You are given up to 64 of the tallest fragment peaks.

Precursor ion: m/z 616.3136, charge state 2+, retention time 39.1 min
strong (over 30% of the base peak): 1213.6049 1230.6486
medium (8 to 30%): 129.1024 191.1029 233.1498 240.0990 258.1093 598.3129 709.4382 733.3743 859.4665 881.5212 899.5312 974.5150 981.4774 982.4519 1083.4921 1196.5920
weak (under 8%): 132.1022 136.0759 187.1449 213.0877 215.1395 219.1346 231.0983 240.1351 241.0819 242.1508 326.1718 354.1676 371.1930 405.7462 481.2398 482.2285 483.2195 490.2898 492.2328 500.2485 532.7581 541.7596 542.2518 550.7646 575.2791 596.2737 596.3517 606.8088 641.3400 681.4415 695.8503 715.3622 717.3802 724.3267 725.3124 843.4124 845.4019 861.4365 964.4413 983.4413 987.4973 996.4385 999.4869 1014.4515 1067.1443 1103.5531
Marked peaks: [(132.1022, "y1"), (215.1395, "y2-H2O"), (233.1498, "y2"), (240.0990, "b2-H2O"), (241.0819, "b2-NH3"), (258.1093, "b2"), (354.1676, "b3-NH3"), (371.1930, "b3"), (481.2398, "b4-H2O"), (482.2285, "b4-NH3"), (490.2898, "y4"), (500.2485, "b8 2+"), (541.7596, "b9-H2O 2+"), (542.2518, "b9-NH3 2+"), (550.7646, "b9 2+"), (596.2737, "b5-NH3"), (715.3622, "y6-H2O"), (724.3267, "b6-H2O"), (725.3124, "b6-NH3"), (733.3743, "y6"), (843.4124, "y7-H2O"), (861.4365, "y7"), (974.5150, "y8"), (981.4774, "b8-H2O"), (982.4519, "b8-NH3"), (999.4869, "b8"), (1083.4921, "b9-NH3"), (1103.5531, "y9")]
Likeliest peptide: QELQNEKETL (prob. 99%)
Modified residues: none
Formula: C51H86N14O21
Theoretical neutral mass: 1230.6092 Da
Error: +2.8 ppm
Cleavages seen: 7 of 9
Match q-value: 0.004
Protein: Rho-associated protein kinase 1 (ROCK1, Q13464)
Neutral mass: 1230.613 Da

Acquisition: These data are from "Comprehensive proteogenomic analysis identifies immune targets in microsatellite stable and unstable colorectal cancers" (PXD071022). The sample was taken from Homo sapiens. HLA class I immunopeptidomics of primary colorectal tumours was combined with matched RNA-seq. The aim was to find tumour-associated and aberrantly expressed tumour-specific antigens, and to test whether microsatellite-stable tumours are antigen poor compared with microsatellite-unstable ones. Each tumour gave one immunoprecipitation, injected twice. Conditions of this sample: material: primary tumor tissue (colon); clinical group: colorectal adenocarcinoma; extract: HLA class I peptides (W6/32 immunoprecipitation). No protease was added before measurement. Acquisition instrument: Orbitrap Ascend.